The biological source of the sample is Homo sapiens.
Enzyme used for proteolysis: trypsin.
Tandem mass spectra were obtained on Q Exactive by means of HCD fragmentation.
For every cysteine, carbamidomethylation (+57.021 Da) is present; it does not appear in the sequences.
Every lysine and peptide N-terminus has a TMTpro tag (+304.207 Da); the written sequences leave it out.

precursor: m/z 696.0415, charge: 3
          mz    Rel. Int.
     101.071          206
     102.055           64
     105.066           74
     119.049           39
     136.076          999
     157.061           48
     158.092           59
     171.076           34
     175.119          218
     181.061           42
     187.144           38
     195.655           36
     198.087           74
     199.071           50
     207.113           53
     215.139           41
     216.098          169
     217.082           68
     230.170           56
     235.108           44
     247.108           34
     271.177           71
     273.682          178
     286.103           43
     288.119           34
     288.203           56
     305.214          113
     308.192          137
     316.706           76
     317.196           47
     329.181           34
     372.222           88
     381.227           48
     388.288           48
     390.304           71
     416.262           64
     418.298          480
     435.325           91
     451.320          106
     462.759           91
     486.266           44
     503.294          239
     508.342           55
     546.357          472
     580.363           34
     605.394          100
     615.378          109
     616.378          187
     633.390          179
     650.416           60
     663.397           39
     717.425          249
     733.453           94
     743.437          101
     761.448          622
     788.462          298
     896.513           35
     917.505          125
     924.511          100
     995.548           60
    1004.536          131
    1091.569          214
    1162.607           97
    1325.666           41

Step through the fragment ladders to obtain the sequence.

The 3+ precursor at m/z 696.0415 corresponds to a neutral mass of 2085.103 Da.

y-ion ladder, read starting at the C-terminus, from H2O plus a proton (19.018):
y1 175.119: +156.101 = R
y2 288.203: +113.084 = L/I
y3 416.262: +128.059 = Q
y4 503.294: +87.032 = S
y5 616.378: +113.084 = L/I
y6 717.425: +101.047 = T
y7 788.462: +71.037 = A
y8 917.505: +129.043 = E
y9 1004.536: +87.031 = S
y10 1091.569: +87.033 = S
y11 1162.607: +71.038 = A
y12 1325.666: +163.059 = Y
Subtract the last y ion from the whole peptide (MH+): 760.44 = a stretch that the mass alone does not identify

b ions, from the N-terminus, starting at a proton (1.007):
b1 418.298: +417.291 = L/I with the terminal +304.21
b2 546.357: +128.059 = Q
b3 633.390: +87.033 = S
b4 761.448: +128.058 = Q
b5 924.511: +163.063 = Y
b6 995.548: +71.037 = A

Matched peptide: LQSQYASSEATISQLR. Calculated mass: 2085.103 Da. Telling L from I takes more than these masses.

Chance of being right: 99%
Ion assignments: 101.071 immonium Q, 102.055 immonium E, 136.076 immonium Y, 158.092 y1-NH3+, 175.119 y1+, 187.144 internal-TI-CO, 198.087 internal-QS-H2O, 199.071 internal-SE-H2O, 207.113 internal-YA-CO, 215.139 internal-TI, 216.098 internal-QS, 217.082 internal-SE, 235.108 internal-YA, 271.177 y2-NH3+, 288.119 internal-SEA, 288.203 y2+, 305.214 intact tag, 329.181 internal-ISQ, 390.304 a1+, 416.262 y3+, 418.298 b1+, 486.266 y4-NH3+, 503.294 y4+, 546.357 b2+, 605.394 a3+, 615.378 b3-H2O+, 616.378 y5+, 633.390 b3+, 717.425 y6+, 733.453 a4+, 743.437 b4-H2O+, 761.448 b4+, 788.462 y7+, 896.513 a5+, 917.505 y8+, 924.511 b5+, 995.548 b6+, 1004.536 y9+, 1091.569 y10+, 1162.607 y11+, 1325.666 y12+